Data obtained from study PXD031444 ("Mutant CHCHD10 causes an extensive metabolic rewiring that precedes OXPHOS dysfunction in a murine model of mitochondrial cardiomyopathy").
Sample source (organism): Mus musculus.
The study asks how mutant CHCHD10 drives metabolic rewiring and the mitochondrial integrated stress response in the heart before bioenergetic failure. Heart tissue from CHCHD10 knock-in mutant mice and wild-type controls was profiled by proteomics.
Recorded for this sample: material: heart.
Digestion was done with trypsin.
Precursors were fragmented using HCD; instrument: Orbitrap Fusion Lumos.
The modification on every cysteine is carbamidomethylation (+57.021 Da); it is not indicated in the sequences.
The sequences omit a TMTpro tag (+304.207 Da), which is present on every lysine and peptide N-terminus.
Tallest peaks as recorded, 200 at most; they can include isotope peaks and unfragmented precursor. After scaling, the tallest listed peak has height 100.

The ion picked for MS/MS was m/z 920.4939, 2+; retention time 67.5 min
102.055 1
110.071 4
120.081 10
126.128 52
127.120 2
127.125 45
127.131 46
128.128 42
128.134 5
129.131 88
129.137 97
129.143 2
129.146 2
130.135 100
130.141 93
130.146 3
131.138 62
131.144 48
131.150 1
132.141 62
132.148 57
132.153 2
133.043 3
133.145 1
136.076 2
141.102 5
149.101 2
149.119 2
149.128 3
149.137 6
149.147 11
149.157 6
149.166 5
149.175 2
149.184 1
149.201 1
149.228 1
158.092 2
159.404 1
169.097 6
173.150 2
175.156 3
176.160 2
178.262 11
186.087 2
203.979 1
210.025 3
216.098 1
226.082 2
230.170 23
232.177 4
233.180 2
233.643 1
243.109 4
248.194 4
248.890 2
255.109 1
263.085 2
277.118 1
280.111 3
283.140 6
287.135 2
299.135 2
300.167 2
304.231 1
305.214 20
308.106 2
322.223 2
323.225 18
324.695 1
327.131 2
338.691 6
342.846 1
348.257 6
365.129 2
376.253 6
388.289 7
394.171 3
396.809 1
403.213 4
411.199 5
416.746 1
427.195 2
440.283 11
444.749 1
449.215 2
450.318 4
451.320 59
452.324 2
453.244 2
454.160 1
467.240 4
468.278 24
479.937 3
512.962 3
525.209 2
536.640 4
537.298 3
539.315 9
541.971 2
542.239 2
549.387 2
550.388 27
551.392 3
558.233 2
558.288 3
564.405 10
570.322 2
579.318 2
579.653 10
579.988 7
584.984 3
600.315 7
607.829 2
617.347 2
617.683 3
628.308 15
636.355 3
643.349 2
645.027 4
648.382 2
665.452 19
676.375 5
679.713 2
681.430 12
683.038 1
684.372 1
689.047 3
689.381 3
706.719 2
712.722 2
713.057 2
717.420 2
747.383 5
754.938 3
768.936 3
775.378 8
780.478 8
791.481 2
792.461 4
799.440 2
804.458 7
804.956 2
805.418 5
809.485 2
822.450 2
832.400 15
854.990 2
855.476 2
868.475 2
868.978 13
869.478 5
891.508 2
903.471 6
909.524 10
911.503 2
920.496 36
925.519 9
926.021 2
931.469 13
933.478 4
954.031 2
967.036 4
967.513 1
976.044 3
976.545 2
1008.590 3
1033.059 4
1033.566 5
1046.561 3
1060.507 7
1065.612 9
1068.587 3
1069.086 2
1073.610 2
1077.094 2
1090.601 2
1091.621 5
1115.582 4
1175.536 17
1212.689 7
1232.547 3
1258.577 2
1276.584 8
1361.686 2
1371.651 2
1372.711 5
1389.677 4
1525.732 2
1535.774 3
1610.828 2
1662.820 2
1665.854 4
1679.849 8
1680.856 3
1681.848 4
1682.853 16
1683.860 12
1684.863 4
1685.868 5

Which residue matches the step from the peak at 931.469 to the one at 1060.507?
Spacing 129.038 -> glutamate (E), residue mass 129.043.

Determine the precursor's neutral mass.
That works out to 1838.973 Da: (m/z − 1.00728) × 2.

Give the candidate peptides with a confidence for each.
YCFGVEDTLK (very high, 99%)

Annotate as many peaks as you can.
130.135 tag reporter; 129.137 tag reporter; 130.141 tag reporter; 129.131 tag reporter; 132.141 tag reporter; 131.138 tag reporter; 451.320 y1; 132.148 tag reporter; 126.128 tag reporter; 131.144 tag reporter; 127.131 tag reporter; 127.125 tag reporter; 128.128 tag reporter; 920.496 prec++; 468.278 b1; 305.214 tag ion; 665.452 y3; 1175.536 b7; 832.400 b4; 628.308 b2; 931.469 b5; 440.283 a1; 909.524 y5; 120.081 immonium F; 564.405 y2; 1065.612 y7; 1276.584 b8; 775.378 b3; 780.478 y4; 1060.507 b6; 1212.689 y8; 600.315 a2; 903.471 a5; 128.134 tag reporter; 747.383 a3; 1372.711 y9; 1389.677 b9; 133.043 immonium C(cam); 1008.590 y6; 130.146 tag reporter; 127.120 tag reporter; 1371.651 b9-H2O; 136.076 immonium Y; 129.143 tag reporter; 365.129 int CFG; 452.324 y1 iso1; 1258.577 b8-H2O; 891.508 y5-H2O; 132.153 tag reporter; 102.055 immonium E; 133.145 tag reporter; 131.150 tag reporter

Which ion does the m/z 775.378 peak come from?
m/z: 775.378 | Ion: b3 | Description: the first 3 residues (YCF), charge 1+

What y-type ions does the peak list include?
y1, y2, y3, y4, y5, y6, y7, y8 and y9.

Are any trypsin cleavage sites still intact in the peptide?
No missed sites.

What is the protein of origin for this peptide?
Eukaryotic peptide chain release factor subunit 1 (Etf1, Q8BWY3), residues 301 to 310.